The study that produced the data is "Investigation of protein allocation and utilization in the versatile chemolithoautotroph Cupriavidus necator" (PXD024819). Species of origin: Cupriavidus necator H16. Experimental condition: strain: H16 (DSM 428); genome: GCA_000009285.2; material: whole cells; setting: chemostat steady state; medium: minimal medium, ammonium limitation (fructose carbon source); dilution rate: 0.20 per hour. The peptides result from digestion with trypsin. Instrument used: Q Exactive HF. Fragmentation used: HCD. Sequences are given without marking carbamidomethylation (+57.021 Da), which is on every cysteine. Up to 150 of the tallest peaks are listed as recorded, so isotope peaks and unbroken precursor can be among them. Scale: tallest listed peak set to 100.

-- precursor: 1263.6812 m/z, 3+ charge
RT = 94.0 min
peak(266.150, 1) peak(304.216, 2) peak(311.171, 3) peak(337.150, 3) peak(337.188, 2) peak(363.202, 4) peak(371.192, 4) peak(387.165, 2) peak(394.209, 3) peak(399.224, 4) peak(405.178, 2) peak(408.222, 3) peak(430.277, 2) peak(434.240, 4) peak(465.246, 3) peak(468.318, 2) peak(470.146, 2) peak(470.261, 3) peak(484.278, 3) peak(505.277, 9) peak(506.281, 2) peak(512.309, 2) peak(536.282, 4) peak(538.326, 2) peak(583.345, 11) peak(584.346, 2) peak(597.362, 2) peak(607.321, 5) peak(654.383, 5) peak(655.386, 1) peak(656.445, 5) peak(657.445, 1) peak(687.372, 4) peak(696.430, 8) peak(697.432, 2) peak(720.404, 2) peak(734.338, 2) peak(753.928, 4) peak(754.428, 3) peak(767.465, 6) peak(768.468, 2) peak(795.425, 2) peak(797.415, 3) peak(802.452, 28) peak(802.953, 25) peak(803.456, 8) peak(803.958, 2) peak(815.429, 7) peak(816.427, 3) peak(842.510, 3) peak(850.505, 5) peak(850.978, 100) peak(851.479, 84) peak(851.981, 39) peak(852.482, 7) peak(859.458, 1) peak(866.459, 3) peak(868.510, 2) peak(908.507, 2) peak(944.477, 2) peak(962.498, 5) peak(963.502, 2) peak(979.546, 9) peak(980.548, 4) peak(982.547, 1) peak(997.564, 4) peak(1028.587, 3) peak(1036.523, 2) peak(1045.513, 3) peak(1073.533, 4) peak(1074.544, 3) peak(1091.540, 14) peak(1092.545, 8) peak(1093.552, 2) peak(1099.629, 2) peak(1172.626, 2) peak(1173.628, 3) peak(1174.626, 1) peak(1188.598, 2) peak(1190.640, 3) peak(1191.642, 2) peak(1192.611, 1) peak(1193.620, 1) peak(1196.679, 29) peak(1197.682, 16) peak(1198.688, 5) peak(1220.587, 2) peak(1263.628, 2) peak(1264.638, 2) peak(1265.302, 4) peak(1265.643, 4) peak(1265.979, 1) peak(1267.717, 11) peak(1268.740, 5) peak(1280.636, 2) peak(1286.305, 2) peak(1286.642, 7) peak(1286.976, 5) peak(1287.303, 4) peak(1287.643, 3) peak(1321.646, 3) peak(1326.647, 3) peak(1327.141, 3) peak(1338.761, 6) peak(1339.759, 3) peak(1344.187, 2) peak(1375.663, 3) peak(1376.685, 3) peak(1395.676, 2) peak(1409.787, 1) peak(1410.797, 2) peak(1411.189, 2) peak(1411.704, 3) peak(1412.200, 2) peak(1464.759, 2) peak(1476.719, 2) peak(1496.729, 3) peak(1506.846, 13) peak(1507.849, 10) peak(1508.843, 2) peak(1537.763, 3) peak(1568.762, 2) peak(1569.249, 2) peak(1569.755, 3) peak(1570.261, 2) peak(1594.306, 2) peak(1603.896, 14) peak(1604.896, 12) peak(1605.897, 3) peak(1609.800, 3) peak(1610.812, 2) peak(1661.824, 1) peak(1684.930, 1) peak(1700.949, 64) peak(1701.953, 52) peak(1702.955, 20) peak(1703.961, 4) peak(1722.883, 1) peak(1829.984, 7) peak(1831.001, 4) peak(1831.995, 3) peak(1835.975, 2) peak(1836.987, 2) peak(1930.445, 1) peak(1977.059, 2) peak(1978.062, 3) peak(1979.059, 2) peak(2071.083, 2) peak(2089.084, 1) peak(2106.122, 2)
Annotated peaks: 266.150: internal-PPA, 311.171: internal-PAAA, 337.188: internal-PPAA, 363.202: internal-PPPA, 371.192: internal-LEQ, 387.165: internal-EQF-H2O, 399.224: b4, 405.178: internal-EQF, 408.222: internal-PPAAA, 430.277: y4, 434.240: internal-PPPAA, 505.277: internal-PPPAAA, 506.281: internal-PPPAAA M+1, 512.309: b5, 583.345: b6, 584.346: b6 M+1, 656.445: y6, 657.445: y6 M+1, 687.372: internal-PLFSLE, 696.430: b7, 697.432: b7 M+1, 753.928: y15²⁺, 754.428: y15²⁺ M+1, 767.465: b8, 768.468: b8 M+1, 802.452: y16²⁺, 802.953: y16²⁺ M+1, 803.456: y16²⁺ M+2, 803.958: y16²⁺ M+3, 842.510: y8, 850.505: b9-H2O, 850.978: y17²⁺, 851.479: y17²⁺ M+1, 851.981: y17²⁺ M+2, 852.482: y17²⁺ M+3, 868.510: b9, 979.546: b10-H2O, 980.548: b10-H2O M+1, 997.564: b10, 1028.587: y9, 1099.629: y10, 1196.679: y11, 1197.682: y11 M+1, 1198.688: y11 M+2, 1267.717: y12, 1338.761: y13, 1339.759: y13 M+1, 1409.787: y14, 1410.797: y14 M+1, 1506.846: y15, 1507.849: y15 M+1, 1508.843: y15 M+2, 1603.896: y16, 1604.896: y16 M+1, 1605.897: y16 M+2, 1700.949: y17, 1701.953: y17 M+1, 1702.955: y17 M+2, 1703.961: y17 M+3, 1829.984: y18, 1831.001: y18 M+1, 1831.995: y18 M+2, 1835.975: y35-H2O²⁺, 1977.059: y19, 1978.062: y19 M+1, 1979.059: y19 M+2
Plausible peptides:
1. VLDALALATEPLFSLEQFEPPPAAAPAWADLLALAR via the M+1 peak [85%]
Modifications: none | Calculated monoisotopic mass: 3787.0236 Da | Taxon: Cupriavidus necator | Observed mass: 3788.022 Da (M+1 peak) | Order not shown by the fragments: V1-A4, P11-Q17, A29-D30, A33-R36